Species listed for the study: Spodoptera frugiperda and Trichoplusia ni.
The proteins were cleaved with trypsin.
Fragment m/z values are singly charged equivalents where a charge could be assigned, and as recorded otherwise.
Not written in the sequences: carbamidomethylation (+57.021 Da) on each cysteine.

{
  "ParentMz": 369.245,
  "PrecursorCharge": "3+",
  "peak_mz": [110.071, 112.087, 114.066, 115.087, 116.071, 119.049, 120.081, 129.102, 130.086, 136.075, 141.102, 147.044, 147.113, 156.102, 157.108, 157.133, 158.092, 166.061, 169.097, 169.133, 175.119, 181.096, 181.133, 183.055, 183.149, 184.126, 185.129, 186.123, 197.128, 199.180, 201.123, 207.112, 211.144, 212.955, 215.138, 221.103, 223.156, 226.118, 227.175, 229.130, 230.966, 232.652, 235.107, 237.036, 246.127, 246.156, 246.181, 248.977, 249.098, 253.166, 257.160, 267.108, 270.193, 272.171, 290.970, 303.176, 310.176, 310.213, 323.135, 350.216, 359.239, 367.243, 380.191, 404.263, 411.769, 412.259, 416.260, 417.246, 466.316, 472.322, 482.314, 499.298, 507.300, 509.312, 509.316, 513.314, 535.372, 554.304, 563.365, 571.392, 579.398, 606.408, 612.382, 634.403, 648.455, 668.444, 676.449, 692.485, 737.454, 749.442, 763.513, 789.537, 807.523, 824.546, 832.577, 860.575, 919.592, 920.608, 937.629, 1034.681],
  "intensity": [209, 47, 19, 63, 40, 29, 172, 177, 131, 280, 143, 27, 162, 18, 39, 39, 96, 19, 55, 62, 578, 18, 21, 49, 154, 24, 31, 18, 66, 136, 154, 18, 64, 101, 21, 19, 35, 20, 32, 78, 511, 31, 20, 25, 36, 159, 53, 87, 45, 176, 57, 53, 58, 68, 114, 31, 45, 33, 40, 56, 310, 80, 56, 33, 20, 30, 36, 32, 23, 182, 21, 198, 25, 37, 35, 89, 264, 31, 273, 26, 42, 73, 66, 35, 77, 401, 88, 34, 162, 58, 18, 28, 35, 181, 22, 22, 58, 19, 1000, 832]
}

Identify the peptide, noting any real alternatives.
APLRPVIIAR - firm

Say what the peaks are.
{"imm. R-NH3": 112.087, "a2": 141.102, "y1-H2O": 157.108, "internal-IA-CO": 157.133, "y1-NH3": 158.092, "b2": 169.097, "internal-PV-CO": 169.133, "y1": 175.119, "internal-PL-CO": 183.149, "internal-IA": 185.129, "internal-PV": 197.128, "internal-II-CO": 199.180, "internal-PL": 211.144, "internal-II": 227.175, "y2-NH3": 229.130, "y2": 246.156, "internal-LR": 270.193, "internal-PVI": 310.213, "y3": 359.239, "internal-PLR": 367.243, "y7-NH3^2+": 404.263, "internal-LRPV": 466.316, "y4": 472.322, "internal-PLRPV": 563.365, "y5": 571.392, "a6": 606.408, "b6": 634.403, "y6": 668.444, "internal-PLRPVI": 676.449, "y7-NH3": 807.523, "y7": 824.546, "a8": 832.577, "b8": 860.575, "y8-NH3": 920.608, "y8": 937.629, "y9": 1034.681}

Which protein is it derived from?
Immunoglobulin-binding protein 1 (LOC118270875, A0A9R0D6U0, Spodoptera frugiperda), residues 245 to 254 (not unique: other genes encoding it, 1).

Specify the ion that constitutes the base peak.
The peak at m/z 937.629 is y8: the last 8 residues (LRPVIIAR), charge 1+.

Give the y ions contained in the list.
y1, y2, y3, y4, y5, y6, y7, y8 and y9.

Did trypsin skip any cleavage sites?
No missed cleavages.